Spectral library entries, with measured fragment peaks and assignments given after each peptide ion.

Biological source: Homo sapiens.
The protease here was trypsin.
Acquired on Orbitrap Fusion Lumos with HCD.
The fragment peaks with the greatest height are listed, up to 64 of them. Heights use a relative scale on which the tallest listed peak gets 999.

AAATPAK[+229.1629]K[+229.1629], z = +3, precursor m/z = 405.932
115.086	173	a2
141.102	73	PA-CO internal
143.081	165	b2
145.097	34	AT-CO internal
153.102	17	?
155.082	15	AT-H2O internal
169.097	74	PA internal
171.113	40	?
173.092	55	AT internal
175.156	15	?
178.326	42	?
181.097	30	?
201.123	42	?
214.118	72	b3
226.118	29	AAT-H2O internal
229.118	29	?
230.170	239	intact tag
240.134	56	?
244.129	23	AAT internal
263.681	19	?
270.145	20	ATP internal
272.687	57	?
297.157	16	b4-H2O
301.212	75	?
315.167	18	b4
330.271	19	?
339.202	25	?
357.213	34	?
367.271	143	y2++
372.754	15	?
376.276	358	y1
402.789	334	y3++
426.235	24	?
438.273	20	?
444.246	27	?
447.313	354	?
450.813	37	?
451.316	999	y4++
456.283	28	?
472.308	16	?
479.827	37	?
492.837	15	y5-H2O++
501.839	106	y5++
506.833	34	?
526.352	23	PAK[+229.1629] internal
528.353	53	y6-H2O++
537.358	87	y6++
544.365	148	?
555.280	24	?
575.407	21	?
576.407	39	?
631.397	40	?
647.445	38	?
672.463	20	?
743.496	81	?
744.497	272	?
747.504	94	?
760.442	28	?
801.520	16	?
844.543	17	?
845.543	38	?
859.508	21	?
898.576	15	?
916.578	43	?
Confidence: very strong

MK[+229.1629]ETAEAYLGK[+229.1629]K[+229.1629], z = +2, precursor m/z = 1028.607
113.667	54	?
114.287	79	?
114.343	194	?
164.902	86	?
175.156	121	?
178.324	779	?
230.170	999	intact tag
376.273	236	y1
381.138	118	?
381.908	102	?
386.261	220	?
441.866	100	?
489.308	249	b2
618.352	193	b3
733.542	197	y2
790.408	154	?
790.556	391	y3
841.487	200	?
850.477	166	?
903.635	202	y4
919.468	237	b6
950.060	127	?
950.545	294	?
962.542	137	?
963.588	131	?
978.395	119	?
990.513	173	b7
1020.100	327	p-NH3++
1066.696	151	y5
1137.738	160	y6
1138.736	168	y6 iso1
1153.573	228	b8
1266.718	124	?
1267.695	206	?
1281.145	123	?
1281.822	102	?
1338.824	116	?
1560.107	125	?
1822.882	119	?
Confidence: very strong